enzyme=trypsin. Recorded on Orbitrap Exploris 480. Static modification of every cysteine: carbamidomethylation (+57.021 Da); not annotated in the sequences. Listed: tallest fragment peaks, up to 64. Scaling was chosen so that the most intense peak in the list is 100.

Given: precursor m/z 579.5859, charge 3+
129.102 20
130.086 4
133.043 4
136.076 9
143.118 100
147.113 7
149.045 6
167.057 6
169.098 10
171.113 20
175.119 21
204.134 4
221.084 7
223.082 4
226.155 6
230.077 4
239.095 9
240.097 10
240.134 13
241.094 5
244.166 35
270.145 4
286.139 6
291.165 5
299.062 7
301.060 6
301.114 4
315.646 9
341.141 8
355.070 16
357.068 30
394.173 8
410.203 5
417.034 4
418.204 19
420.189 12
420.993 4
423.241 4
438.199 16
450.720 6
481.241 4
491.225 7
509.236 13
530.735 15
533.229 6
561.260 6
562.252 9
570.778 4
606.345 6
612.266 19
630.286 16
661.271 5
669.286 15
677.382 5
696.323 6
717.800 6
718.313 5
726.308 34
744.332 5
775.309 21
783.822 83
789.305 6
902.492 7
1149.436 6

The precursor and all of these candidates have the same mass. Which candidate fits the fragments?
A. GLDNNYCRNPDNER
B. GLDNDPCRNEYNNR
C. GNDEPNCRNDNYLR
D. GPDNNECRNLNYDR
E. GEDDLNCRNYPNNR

Option A.

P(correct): 99%
Fragment matches:
m/z 175.12: y1
m/z 418.20: y3
m/z 533.23: y4
m/z 630.29: y5
m/z 315.65: y5^2+
m/z 744.33: y6
m/z 450.72: y7^2+
m/z 530.74: y8^2+
m/z 612.27: y9^2+
m/z 669.29: y10^2+
m/z 726.31: y11^2+
m/z 783.82: y12^2+
m/z 171.11: b2
m/z 286.14: b3
m/z 717.80: y11-17^2+
m/z 775.31: y12-17^2+
m/z 143.12: a2
m/z 230.08: internal DN
m/z 133.04: Imm-C(cam)
m/z 136.08: Imm-Y